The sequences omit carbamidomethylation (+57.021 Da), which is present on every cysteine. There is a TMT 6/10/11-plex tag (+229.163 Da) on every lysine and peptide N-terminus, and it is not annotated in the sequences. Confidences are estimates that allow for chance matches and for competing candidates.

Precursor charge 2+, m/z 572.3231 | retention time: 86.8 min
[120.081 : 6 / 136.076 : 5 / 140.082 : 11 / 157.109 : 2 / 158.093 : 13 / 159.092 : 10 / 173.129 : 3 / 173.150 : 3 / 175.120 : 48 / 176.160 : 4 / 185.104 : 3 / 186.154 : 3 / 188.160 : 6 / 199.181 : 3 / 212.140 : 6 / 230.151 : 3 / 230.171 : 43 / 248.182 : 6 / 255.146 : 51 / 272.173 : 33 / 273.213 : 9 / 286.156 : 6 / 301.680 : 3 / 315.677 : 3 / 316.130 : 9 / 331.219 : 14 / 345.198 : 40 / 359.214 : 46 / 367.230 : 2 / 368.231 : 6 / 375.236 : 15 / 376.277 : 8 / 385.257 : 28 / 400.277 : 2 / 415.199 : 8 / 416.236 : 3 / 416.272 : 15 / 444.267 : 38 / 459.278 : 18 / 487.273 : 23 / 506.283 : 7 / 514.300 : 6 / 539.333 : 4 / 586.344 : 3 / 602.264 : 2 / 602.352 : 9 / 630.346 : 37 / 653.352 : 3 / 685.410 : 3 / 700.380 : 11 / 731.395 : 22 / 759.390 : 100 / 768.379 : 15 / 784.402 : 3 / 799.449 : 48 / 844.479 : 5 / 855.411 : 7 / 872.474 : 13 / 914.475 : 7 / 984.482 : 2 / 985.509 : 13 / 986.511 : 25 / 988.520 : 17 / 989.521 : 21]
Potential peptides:
#1 DVWEIPR (confident, 99%)
PTMs: only the fixed ones; Molecular formula: C50[13C]4H83N12[15N]O14; Mass error: +2.6 ppm; Bond coverage: 6 of 6; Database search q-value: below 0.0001; Protein match: Tyrosine-protein kinase Fyn (Fyn, P39688); Residues: 262-268; Species: Mus musculus; Measured neutral mass: 1142.632 Da
Peak assignments: 157.109 y1-H2O+ | 158.093 y1-NH3+ | 159.092 imm(W) | 175.120 y1+ | 230.171 whole tag | 255.146 y2-NH3+ | 272.173 y2+ | 286.156 int VW | 316.130 int WE | 345.198 b1+ | 368.231 y3-NH3+ | 385.257 y3+ | 415.199 int VWE | 416.272 a2+ | 444.267 b2+ | 514.300 y4+ | 602.352 a3+ | 630.346 b3+ | 700.380 y5+ | 731.395 a4+ | 759.390 b4+ | 799.449 y6+ | 844.479 a5+ | 872.474 b5+

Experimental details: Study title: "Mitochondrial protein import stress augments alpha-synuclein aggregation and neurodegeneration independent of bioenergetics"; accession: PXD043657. The sample was prepared from Mus musculus. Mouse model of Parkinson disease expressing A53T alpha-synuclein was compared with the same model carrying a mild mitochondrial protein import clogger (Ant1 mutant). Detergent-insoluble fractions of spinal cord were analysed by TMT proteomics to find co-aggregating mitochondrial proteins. Recorded for this sample: material: spinal cord, Triton X-100 insoluble fraction; extract: 0.5% Triton X-100 insoluble fraction. Digestion: trypsin. Measured on Orbitrap Fusion Lumos.